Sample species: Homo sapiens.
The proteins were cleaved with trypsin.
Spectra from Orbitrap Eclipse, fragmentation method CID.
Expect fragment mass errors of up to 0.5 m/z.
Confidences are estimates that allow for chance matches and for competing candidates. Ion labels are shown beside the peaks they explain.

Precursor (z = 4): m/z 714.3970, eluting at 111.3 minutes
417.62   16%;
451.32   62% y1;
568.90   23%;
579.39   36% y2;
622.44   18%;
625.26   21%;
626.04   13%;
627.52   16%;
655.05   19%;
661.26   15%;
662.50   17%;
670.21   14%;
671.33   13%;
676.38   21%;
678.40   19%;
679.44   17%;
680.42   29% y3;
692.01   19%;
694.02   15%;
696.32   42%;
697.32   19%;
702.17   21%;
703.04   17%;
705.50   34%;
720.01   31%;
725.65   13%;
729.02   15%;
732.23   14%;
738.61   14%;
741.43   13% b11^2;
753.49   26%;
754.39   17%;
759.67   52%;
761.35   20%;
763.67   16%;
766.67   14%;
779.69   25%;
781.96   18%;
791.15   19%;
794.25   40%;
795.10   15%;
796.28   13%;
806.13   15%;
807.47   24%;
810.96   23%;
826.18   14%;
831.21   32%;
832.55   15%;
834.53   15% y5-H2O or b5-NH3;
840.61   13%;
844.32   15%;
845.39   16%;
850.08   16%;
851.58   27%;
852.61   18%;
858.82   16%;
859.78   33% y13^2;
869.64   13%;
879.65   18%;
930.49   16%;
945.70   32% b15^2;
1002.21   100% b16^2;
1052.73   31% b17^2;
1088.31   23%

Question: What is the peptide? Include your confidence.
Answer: [+304.2071]-DNFGIVEGLMTTVHAITATQK[+304.2071]
Conf.: 0.99
Close rivals: n/a

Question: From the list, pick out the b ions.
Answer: b11, b15, b16 and b17.

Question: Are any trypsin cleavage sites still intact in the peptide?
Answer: None.